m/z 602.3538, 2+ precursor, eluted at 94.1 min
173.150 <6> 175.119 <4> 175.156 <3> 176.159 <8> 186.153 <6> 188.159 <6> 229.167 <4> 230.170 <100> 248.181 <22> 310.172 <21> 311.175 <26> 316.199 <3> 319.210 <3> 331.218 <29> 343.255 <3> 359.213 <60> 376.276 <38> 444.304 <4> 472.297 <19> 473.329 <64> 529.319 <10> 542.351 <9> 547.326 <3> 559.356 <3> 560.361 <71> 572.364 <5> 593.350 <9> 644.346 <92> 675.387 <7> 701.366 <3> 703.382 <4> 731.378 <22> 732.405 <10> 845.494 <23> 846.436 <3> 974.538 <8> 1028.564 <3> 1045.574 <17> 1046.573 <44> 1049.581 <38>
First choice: [TMT6plex]-ELGDSPK[TMT6plex]
Estimated confidence: firm, 99%
Chemical formula: C47[13C]8H92N10[15N]2O17; Theoretical neutral mass: 1202.6912 Da; Error: +1.5 ppm; Explained intensity: 70%; Bonds covered: 6 of 6; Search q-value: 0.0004; From protein: Interferon-induced 35 kDa protein (IFI35, P80217); Location: 32-38; Species: Homo sapiens
Identified fragments:
- 230.170: tag ion
- 331.218: a1
- 359.213: b1
- 376.276: y1
- 444.304: a2
- 472.297: b2
- 473.329: y2
- 529.319: b3
- 542.351: y3-H2O
- 560.361: y3
- 593.350: p-H2O^2+
- 644.346: b4
- 675.387: y4
- 703.382: a5
- 731.378: b5
- 732.405: y5
- 845.494: y6

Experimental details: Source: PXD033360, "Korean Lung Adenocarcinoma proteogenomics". The sample was sourced from Homo sapiens. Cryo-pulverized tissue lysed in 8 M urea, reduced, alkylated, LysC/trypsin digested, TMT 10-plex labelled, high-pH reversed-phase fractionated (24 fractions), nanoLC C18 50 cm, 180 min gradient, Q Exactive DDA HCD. Sample details: material: lung tissue; clinical group: never-smoker lung adenocarcinoma without EGFR or ALK alteration; extract: tryptic peptides, high-pH reversed-phase fraction, global proteome; fraction: 5. Proteolytic enzyme: trypsin. Note that the data were acquired on Q Exactive with HCD fragmentation.